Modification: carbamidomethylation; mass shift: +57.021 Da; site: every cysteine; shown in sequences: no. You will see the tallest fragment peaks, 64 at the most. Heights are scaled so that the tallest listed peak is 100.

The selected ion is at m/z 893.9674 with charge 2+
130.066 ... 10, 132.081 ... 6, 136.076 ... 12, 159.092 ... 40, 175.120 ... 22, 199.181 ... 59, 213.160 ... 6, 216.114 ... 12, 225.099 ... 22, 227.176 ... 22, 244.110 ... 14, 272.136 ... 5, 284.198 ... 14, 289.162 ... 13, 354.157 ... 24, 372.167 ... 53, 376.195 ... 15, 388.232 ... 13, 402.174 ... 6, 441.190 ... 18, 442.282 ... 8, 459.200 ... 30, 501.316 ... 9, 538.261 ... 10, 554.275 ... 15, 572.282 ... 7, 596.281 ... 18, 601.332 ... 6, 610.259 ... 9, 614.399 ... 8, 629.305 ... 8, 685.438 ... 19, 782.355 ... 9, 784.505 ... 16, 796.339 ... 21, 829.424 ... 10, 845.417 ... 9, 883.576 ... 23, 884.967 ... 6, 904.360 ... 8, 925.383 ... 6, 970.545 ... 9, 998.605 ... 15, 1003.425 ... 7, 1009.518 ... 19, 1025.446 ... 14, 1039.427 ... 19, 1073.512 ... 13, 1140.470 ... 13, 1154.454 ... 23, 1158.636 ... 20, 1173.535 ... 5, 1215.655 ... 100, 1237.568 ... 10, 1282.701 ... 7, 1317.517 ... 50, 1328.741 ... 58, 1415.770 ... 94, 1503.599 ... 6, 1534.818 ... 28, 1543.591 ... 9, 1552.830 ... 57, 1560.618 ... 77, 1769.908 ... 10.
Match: AYHSLGCDVVALIVNR [0.99]
PTMs: only the fixed ones
Bond coverage: 14 of 15
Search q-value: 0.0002
Protein's organism: Streptomyces rimosus
Peak annotations:
1215.66: y11
1415.77: y13
199.18: int. LI-CO
1328.74: y12
1552.83: y14
372.17: b3
459.20: b4
1534.82: y14-H2O
354.16: b3-H2O
883.58: y8
175.12: y1
227.18: int. LI
225.10: int. HS
1158.64: y10
685.44: y6
441.19: b4-H2O
784.51: y7
554.28: b5-H2O
998.61: y9
284.20: int. VAL
388.23: y3
289.16: y2
136.08: Y immonium
501.32: y4
629.31: b6
614.40: y5
904.36: b8
572.28: b5
1003.43: b9
213.16: int. IV
884.97: precursor-H2O^2+
272.14: y2-NH3
1173.54: b11

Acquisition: The specimen is from Streptomyces rimosus subsp. rimosus. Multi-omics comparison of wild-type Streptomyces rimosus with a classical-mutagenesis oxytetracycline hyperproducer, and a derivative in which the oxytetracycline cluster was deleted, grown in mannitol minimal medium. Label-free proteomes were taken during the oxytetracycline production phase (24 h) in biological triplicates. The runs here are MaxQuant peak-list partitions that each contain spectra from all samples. Sample conditions: material: cells. The digesting enzyme was trypsin. Instrument of acquisition: Q Exactive HF. The software merged each recognised isotope cluster into one peak at charge 1.